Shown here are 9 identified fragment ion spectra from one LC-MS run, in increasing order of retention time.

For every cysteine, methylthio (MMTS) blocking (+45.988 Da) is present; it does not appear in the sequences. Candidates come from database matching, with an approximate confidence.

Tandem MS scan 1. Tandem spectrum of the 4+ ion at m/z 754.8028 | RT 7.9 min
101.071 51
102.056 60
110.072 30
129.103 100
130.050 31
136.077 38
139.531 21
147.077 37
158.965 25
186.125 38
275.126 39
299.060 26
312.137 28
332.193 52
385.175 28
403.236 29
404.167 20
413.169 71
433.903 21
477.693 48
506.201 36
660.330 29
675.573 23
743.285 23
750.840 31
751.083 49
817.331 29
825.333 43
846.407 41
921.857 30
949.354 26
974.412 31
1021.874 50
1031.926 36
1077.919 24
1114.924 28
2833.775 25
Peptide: HHQYGSDEGEQDYHDDEQGEEQAGKQ
Chance of being right: 99%
Precursor error: +1.5 ppm | Explained intensity: 66% | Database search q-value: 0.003
Annotation: y1 = 147.077, y3 = 332.193, y4 = 403.236, y6 = 660.330, y8 = 846.407, y14²⁺ = 817.331, y18²⁺ = 1031.926, b2 = 275.126, b5²⁺ = 312.137, b7 = 825.333, b7²⁺ = 413.169, b8²⁺ = 477.693, b9²⁺ = 506.201, b17²⁺ = 1021.874, b19³⁺ = 743.285, y1-NH3 = 130.050, b3-H2O = 385.175, b7-H2O²⁺ = 404.167, int(GK) = 186.125, Imm-Q = 101.071, Imm-E = 102.056, Imm-H = 110.072, Imm-Y = 136.077

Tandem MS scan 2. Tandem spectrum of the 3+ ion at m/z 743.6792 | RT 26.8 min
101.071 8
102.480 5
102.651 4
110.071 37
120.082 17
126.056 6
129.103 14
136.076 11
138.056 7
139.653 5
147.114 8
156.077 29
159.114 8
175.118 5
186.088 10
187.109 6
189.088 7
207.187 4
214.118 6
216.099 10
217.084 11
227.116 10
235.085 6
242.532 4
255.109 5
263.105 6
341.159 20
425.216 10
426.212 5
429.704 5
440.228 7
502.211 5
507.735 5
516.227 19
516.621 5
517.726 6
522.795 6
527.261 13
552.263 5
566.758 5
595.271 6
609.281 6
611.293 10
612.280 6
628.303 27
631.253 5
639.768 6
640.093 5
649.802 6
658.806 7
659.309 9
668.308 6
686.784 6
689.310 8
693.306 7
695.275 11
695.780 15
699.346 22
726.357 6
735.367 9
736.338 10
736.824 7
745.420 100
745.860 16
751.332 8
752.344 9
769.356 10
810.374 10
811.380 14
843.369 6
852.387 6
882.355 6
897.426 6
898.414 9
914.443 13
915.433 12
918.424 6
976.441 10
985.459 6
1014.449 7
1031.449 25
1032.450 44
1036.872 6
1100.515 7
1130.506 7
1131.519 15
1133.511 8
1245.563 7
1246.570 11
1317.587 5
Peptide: STVHGEGTFDVNASQATSVNAH
Chance of being right: 99%
Precursor error: +2.9 ppm | Explained intensity: 37% | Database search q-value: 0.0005
Annotation: y1 = 156.077, y2 = 227.116, y3 = 341.159, y4 = 440.228, y5 = 527.261, y6 = 628.303, y7 = 699.346, y9 = 914.443, y10 = 985.459, b2 = 189.088, b4 = 425.216, b6 = 611.293, b7 = 668.308, b8 = 769.356, b10 = 1031.449, b10²⁺ = 516.227, b11 = 1130.506, y8-NH3 = 810.374, y9-NH3 = 897.426, b8-H2O = 751.332, b9-H2O = 898.414, b13-NH3²⁺ = 649.802, b14-NH3²⁺ = 693.306, b17-NH3²⁺ = 843.369, Imm-Q = 101.071, Imm-H = 110.071, Imm-F = 120.082

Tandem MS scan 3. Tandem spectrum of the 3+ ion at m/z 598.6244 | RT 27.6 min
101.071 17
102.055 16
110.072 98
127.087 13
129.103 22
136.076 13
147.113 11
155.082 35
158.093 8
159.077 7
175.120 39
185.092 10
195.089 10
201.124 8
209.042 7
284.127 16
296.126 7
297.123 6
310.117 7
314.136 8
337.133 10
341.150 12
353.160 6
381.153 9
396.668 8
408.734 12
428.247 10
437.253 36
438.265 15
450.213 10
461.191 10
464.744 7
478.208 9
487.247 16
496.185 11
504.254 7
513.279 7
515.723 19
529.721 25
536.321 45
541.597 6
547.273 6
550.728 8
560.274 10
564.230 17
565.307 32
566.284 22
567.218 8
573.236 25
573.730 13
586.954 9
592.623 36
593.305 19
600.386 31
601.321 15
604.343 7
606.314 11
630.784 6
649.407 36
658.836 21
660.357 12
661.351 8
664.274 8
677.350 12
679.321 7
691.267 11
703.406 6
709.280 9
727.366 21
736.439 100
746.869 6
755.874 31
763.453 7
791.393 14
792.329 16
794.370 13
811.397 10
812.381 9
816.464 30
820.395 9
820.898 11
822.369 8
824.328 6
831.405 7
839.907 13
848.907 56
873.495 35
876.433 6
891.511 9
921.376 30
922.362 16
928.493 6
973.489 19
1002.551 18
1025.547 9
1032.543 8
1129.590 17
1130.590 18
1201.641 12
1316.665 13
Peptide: PGEGHDAQEHSIVYVR
Chance of being right: 99%
Precursor error: +1.2 ppm | Explained intensity: 63% | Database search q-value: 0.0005
Annotation: y1 = 175.120, y3 = 437.253, y4 = 536.321, y5 = 649.407, y6 = 736.439, y7 = 873.495, y8 = 1002.551, y9 = 1130.590, y10 = 1201.641, y10²⁺ = 601.321, y11 = 1316.665, y11²⁺ = 658.836, y12²⁺ = 727.366, y13²⁺ = 755.874, y13³⁺ = 504.254, y14²⁺ = 820.395, y15²⁺ = 848.907, b2 = 155.082, b3 = 284.127, b4 = 341.150, b5 = 478.208, b6²⁺ = 297.123, b7 = 664.274, b8 = 792.329, b8²⁺ = 396.668, b9 = 921.376, b9²⁺ = 461.191, b10²⁺ = 529.721, b11²⁺ = 573.236, b13²⁺ = 679.321, y1-NH3 = 158.093, y7-H2O²⁺ = 428.247, y13-H2O²⁺ = 746.869, y14-H2O²⁺ = 811.397, y15-H2O²⁺ = 839.907, b11-H2O²⁺ = 564.230, a2 = 127.087, a5 = 450.213, precursor-H2O³⁺ = 592.623, int(GH) = 195.089, int(SI) = 201.124, int(GHD) = 310.117, int(GEGH) = 381.153, Imm-Q = 101.071, Imm-E = 102.055, Imm-H = 110.072, Imm-Y = 136.076, y14²⁺ isotope = 820.898

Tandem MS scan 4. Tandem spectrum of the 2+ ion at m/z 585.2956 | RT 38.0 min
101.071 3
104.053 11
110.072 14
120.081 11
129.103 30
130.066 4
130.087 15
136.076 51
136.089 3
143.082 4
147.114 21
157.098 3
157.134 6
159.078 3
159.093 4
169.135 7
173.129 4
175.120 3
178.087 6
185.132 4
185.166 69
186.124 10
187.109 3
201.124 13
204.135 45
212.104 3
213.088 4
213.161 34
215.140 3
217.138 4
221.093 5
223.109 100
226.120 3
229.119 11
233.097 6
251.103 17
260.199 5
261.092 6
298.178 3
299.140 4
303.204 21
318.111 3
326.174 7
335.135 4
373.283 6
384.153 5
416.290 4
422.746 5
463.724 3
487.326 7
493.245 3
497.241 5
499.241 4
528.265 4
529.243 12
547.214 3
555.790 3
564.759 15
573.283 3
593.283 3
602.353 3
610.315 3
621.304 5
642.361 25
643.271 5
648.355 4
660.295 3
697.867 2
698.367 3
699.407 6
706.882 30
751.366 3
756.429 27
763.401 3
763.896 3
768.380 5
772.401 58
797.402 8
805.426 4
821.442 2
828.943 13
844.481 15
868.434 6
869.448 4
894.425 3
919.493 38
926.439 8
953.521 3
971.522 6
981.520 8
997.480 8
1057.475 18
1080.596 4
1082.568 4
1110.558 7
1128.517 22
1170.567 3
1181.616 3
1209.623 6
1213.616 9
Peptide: SYYGNPDILK
Chance of being right: 99%
Precursor error: +0.2 ppm | Explained intensity: 31% | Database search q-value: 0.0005
Annotation: y1 = 147.114, y2 = 260.199, y3 = 373.283, y6 = 699.407, y7 = 756.429, y8 = 919.493, b2 = 251.103, y1-H2O = 129.103, y1-NH3 = 130.087, a2 = 223.109, int(PDI) = 326.174, int(YGN) = 335.135, int(GNPD) = 384.153, Imm-Y = 136.076

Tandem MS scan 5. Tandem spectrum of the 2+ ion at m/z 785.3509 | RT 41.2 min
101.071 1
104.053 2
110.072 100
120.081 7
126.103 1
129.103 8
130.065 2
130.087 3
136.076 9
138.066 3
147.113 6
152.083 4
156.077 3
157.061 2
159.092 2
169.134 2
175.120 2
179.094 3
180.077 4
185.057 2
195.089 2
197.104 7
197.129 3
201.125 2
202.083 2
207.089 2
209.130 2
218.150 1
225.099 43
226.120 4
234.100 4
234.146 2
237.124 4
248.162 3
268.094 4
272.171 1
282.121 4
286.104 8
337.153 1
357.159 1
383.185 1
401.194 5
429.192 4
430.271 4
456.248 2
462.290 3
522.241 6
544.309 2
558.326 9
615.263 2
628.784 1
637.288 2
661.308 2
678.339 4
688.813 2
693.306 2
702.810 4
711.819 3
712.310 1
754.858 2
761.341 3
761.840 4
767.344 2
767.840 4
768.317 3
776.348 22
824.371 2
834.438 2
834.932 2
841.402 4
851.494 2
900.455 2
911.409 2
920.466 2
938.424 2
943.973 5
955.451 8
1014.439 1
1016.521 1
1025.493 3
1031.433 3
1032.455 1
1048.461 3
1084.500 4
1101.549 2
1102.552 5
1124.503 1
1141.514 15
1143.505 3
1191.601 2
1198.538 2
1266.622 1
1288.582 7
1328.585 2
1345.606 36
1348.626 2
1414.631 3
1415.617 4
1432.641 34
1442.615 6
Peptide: HSGFGENYRPQMF
Chance of being right: 99%
Precursor error: +2.7 ppm | Explained intensity: 67% | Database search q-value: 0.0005
Annotation: y4 = 522.241, y5 = 678.339, y6 = 841.402, y7 = 955.451, y8 = 1084.500, y9 = 1141.514, y10 = 1288.582, y11 = 1345.606, y12 = 1432.641, b2 = 225.099, b3 = 282.121, b4 = 429.192, b6 = 615.263, b9 = 1048.461, b11²⁺ = 637.288, b12²⁺ = 702.810, y5-NH3 = 661.308, y6-NH3 = 824.371, y7-NH3 = 938.424, y9-NH3 = 1124.503, y11-NH3 = 1328.585, y12-H2O = 1414.631, y12-NH3 = 1415.617, b2-H2O = 207.089, b9-NH3 = 1031.433, b11-NH3²⁺ = 628.784, a2 = 197.104, a4 = 401.194, precursor-H2O²⁺ = 776.348, int(PQ) = 226.120, int(PQM) = 357.159, Imm-Q = 101.071, Imm-M = 104.053, Imm-H = 110.072, Imm-F = 120.081, Imm-Y = 136.076

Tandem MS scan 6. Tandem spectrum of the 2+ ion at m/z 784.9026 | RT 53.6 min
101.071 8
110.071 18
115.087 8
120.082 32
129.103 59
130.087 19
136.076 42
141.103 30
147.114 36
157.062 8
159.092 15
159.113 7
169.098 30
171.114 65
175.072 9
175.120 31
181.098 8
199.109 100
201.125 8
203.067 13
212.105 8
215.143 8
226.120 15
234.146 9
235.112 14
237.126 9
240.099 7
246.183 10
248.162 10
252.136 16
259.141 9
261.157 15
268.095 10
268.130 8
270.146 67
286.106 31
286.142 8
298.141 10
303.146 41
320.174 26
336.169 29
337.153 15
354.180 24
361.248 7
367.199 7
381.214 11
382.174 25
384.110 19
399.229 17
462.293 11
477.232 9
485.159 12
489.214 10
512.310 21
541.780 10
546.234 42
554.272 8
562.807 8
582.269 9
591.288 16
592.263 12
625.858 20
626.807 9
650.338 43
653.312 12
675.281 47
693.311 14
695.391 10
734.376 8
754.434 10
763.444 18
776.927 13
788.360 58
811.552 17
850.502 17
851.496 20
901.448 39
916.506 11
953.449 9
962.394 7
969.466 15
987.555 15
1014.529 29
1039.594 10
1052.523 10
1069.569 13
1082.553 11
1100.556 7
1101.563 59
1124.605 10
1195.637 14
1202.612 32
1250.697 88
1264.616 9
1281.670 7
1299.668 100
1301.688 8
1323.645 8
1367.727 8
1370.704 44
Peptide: PAEFHAQTAVEAAVK
Chance of being right: 90%
Precursor error: -5.6 ppm | Explained intensity: 23% | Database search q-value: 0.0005
Annotation: y1 = 147.114, y2 = 246.183, y9 = 916.506, y10 = 987.555, y11 = 1124.605, y11²⁺ = 562.807, b2 = 169.098, b3 = 298.141, b5 = 582.269, b6 = 653.312, b9 = 953.449, b9²⁺ = 477.232, b10 = 1052.523, b11²⁺ = 591.288, b12²⁺ = 626.807, b13 = 1323.645, y1-H2O = 129.103, y1-NH3 = 130.087, b7-H2O²⁺ = 382.174, a2 = 141.103, a3 = 270.146, a5 = 554.272, Imm-Q = 101.071, Imm-H = 110.071, Imm-F = 120.082

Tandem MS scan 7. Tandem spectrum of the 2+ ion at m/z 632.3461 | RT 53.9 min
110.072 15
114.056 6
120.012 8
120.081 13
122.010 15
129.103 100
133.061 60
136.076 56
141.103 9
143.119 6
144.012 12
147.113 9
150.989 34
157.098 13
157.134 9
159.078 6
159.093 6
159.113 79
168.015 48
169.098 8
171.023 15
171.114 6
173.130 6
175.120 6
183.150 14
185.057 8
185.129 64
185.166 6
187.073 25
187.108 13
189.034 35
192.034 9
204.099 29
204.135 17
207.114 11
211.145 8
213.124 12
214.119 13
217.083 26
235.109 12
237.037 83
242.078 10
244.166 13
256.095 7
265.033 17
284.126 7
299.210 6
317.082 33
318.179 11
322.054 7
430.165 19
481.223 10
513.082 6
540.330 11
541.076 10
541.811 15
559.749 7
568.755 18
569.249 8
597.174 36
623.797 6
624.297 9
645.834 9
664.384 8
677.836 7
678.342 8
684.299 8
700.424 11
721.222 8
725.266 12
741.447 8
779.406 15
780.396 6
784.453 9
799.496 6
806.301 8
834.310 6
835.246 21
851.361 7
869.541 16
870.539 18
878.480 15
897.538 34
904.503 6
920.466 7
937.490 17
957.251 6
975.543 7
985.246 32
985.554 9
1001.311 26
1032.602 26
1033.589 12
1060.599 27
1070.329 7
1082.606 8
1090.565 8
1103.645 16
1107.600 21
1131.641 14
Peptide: GVGLGRPFLYAN
Chance of being right: 99%
Precursor error: +0.4 ppm | Explained intensity: 32% | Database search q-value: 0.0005
Annotation: y1 = 133.061, y2 = 204.099, y8 = 937.490, y10 = 1107.600, b2 = 157.098, b3 = 214.119, b6 = 540.330, b8 = 784.453, b9 = 897.538, b10 = 1060.599, b11 = 1131.641, y2-NH3 = 187.073, y8-NH3 = 920.466, y10-NH3 = 1090.565, a2 = 129.103, a9 = 869.541, a10 = 1032.602, a11 = 1103.645, Imm-F = 120.081, Imm-Y = 136.076, a9 isotope = 870.539

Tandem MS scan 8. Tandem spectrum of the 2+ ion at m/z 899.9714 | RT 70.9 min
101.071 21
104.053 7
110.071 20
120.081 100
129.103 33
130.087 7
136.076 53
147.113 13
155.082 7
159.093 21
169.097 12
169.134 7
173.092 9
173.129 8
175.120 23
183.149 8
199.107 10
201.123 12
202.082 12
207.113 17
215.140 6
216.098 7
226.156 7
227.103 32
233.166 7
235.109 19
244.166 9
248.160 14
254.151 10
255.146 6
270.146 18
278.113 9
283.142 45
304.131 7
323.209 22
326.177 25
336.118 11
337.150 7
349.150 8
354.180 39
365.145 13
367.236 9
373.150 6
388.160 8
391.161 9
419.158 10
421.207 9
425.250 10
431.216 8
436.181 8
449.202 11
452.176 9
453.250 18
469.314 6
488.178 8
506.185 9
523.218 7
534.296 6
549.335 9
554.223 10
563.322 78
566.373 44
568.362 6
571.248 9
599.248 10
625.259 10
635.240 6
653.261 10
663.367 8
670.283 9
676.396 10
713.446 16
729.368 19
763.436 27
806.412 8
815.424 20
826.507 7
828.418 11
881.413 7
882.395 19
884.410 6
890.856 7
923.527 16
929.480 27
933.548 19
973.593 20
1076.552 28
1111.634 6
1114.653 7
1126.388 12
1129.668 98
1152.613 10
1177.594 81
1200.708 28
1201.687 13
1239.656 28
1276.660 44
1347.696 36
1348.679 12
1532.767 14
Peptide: FSSNYAPVGISLPAFTK
Chance of being right: 99%
Precursor error: -1.0 ppm | Explained intensity: 36% | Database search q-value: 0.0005
Annotation: y1 = 147.113, y2 = 248.160, y5 = 563.322, y6 = 676.396, y7 = 763.436, y9 = 933.548, y11 = 1129.668, y12 = 1200.708, b2 = 235.109, b4 = 436.181, b5 = 599.248, b6 = 670.283, y1-H2O = 129.103, y1-NH3 = 130.087, y11-H2O = 1111.634, b3-H2O = 304.131, b4-NH3 = 419.158, b6-NH3 = 653.261, a2 = 207.113, a5 = 571.248, int(PVG) = 254.151, int(NYA) = 349.150, int(SNY) = 365.145, int(PVGI) = 367.236, int(SSNY) = 452.176, Imm-F = 120.081, Imm-Y = 136.076

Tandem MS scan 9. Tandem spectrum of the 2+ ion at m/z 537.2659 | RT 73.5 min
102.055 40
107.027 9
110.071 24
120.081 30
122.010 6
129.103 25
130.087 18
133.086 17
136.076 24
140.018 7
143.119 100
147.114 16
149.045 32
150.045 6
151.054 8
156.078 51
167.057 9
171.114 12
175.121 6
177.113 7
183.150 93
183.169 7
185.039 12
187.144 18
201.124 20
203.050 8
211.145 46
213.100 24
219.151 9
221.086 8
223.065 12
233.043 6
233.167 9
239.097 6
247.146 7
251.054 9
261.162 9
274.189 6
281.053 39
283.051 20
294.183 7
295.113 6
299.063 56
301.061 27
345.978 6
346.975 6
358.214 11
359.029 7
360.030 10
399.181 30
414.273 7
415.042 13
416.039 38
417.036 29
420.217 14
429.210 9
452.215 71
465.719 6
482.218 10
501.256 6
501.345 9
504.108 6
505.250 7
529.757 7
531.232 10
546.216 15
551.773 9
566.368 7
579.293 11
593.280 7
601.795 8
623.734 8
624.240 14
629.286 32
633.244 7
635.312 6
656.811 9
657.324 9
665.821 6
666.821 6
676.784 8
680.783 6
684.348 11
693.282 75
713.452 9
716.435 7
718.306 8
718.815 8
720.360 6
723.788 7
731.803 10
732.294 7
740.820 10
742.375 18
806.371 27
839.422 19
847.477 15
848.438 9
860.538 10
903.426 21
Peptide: GIPLFM[Oxidation]WGH
Chance of being right: 99%
Precursor error: +0.8 ppm | Explained intensity: 35% | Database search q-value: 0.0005
Annotation: y1 = 156.078, y2 = 213.100, y3 = 399.181, y4 = 546.216, y5 = 693.282, y6 = 806.371, y7 = 903.426, y7²⁺ = 452.215, b2 = 171.114, y4-CH4SO = 482.218, y5-CH4SO = 629.286, y6-CH4SO = 742.375, y7-CH4SO = 839.422, y7-CH4SO²⁺ = 420.217, a2 = 143.119, int(PLF) = 358.214, int(PLFM[Oxidation]) = 505.250, Imm-H = 110.071, Imm-F = 120.081

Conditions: The material is from Saccharomyces cerevisiae. Conditions of this sample: material: mitochondria; method: Orbitrap Exploris 480, DDA positive mode. The proteins were cleaved with trypsin.